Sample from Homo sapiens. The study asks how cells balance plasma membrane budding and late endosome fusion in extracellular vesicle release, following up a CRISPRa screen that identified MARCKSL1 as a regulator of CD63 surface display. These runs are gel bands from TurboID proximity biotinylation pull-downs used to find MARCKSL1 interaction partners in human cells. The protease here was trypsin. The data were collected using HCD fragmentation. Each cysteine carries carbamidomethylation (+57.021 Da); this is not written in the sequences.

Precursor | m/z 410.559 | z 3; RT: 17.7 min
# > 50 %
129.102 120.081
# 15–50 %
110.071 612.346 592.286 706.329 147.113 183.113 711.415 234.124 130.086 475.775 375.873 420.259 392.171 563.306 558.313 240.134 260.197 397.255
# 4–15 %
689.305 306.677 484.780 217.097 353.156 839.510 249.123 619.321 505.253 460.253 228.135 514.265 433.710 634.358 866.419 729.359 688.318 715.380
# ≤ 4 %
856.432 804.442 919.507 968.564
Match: NFEKVSQHIK - 99%
Mods: none
Molecular formula: C55H88N16O16
Matched intensity: 62%
Backbone bonds with an ion: 8 of 9
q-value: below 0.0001
From protein: Utrophin (UTRN, P46939)
Observed mass: 1228.655 Da
Order not fixed by the main ion series: S6-Q7
Peak identities: y1 = 147.113, y2 = 260.197, y3 = 397.255, y5 = 612.346, y5++ = 306.677, y6 = 711.415, y7 = 839.510, y7++ = 420.259, y8++ = 484.780, y9++ = 558.313, y1-H2O = 129.102, y1-NH3 = 130.086, y8-H2O++ = 475.775, a2 = 234.124, internal SQH = 353.156, Imm-H = 110.071, Imm-F = 120.081